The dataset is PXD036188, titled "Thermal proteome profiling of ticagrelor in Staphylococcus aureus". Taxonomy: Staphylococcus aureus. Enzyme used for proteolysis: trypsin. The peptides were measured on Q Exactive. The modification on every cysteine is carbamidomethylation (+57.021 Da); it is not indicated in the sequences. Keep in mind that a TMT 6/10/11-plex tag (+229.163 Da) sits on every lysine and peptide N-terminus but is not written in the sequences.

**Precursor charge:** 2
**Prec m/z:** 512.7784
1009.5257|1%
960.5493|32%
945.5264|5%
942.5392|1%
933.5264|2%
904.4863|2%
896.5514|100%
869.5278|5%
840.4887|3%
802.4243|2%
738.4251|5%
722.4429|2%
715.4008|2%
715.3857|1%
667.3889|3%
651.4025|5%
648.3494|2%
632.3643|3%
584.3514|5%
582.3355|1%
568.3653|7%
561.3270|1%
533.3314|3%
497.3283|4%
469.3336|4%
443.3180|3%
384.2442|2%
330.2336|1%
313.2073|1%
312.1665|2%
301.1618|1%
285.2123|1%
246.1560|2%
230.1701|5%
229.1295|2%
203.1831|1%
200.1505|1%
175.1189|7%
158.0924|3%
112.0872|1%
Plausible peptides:
1. M[Oxidation]AIAM[Oxidation]AR (confidence 90%)
Molecular formula: C39[13C]4H78N11[15N]O12S2
Mass error: +1.4 ppm
Share of listed intensity explained: 21%
Backbone bonds with an ion: 5 of 6
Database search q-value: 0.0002
Observed mass: 1023.542 Da
Order not fixed by the main ion series: A2-I3
Interpreted peaks: 175.12 y1, 568.37 b4-CH4SO, 230.17 whole tag, 584.35 y6-CH4SO, 497.33 b3-CH4SO, 158.09 y1-NH3, 533.33 a3, 632.36 b4, 648.35 y6, 229.13 y2-NH3, 246.16 y2, 715.40 b5-CH4SO, 384.24 b2-CH4SO, 112.09 imm(R-NH3), 561.33 b3